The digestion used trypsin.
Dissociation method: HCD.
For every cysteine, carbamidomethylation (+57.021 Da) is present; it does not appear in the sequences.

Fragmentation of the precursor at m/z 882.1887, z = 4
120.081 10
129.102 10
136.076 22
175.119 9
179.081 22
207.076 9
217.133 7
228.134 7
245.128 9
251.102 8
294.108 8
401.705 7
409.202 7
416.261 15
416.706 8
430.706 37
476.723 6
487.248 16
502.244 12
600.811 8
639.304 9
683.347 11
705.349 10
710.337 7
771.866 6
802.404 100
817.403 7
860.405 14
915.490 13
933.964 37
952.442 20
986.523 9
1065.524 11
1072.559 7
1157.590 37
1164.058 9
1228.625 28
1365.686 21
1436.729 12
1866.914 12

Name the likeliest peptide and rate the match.
(carb)-YSFKGPHLVQSDGTVPFWAHAGNAIPSSDQIR
Confidence in the match: confident, 99%

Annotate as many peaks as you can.
120.081: imm(F)
136.076: imm(Y)
175.119: y1
179.081: a1
207.076: b1
217.133: int(PF-CO)
228.134: int(VQ)
245.128: int(PF)
294.108: b2
401.705: y7^2+
416.261: y3
430.706: b7^2+
487.248: b8^2+
502.244: int(PFWA)
600.811: b10^2+
639.304: int(PFWAH)
683.347: y13^2+
705.349: y6
710.337: int(PFWAHA)
771.866: b14-H2O^2+
802.404: y7
860.405: b7
915.490: y8
933.964: y17^2+
986.523: y9
1072.559: b9
1157.590: y11
1228.625: y12
1365.686: y13
1436.729: y14
1866.914: y17